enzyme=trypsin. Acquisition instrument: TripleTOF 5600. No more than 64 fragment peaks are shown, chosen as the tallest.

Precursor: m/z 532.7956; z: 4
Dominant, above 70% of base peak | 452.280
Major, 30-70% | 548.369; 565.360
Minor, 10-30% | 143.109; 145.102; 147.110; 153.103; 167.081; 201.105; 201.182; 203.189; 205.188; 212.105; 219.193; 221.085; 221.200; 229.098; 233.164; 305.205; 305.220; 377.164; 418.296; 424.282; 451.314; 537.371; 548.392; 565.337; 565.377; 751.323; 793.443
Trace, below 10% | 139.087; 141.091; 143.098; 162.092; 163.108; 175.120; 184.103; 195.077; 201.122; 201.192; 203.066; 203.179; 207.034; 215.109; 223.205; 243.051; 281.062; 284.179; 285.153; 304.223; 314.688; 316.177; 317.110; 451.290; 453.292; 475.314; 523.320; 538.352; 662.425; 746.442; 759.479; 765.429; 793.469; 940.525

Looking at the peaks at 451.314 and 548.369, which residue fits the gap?
With a residue mass of 97.053, proline (P) matches the gap of 97.055.

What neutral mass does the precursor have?
2127.153 Da, from (m/z − 1.00728) × 4.

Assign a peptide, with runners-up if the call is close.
{"(itraq8)-FLPMFLSDNPNPK(itraq8)": "secure, 99%"}

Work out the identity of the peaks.
y1: 451.31
y2: 548.37
y4: 759.48
b1: 452.28
b2: 565.36
b3: 662.43
b4: 793.47
b5: 940.53
a1: 424.28
a2: 537.37
int SDN: 317.11

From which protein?
SSD domain-containing protein (NPC1, A0ABI7WIA5), residues 1006 to 1018 (not unique: other genes encoding it, 2).

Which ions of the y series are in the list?
y1, y2 and y4.

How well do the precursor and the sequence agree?
Referenced to the computed m/z of 532.7985, the error is -5.4 ppm.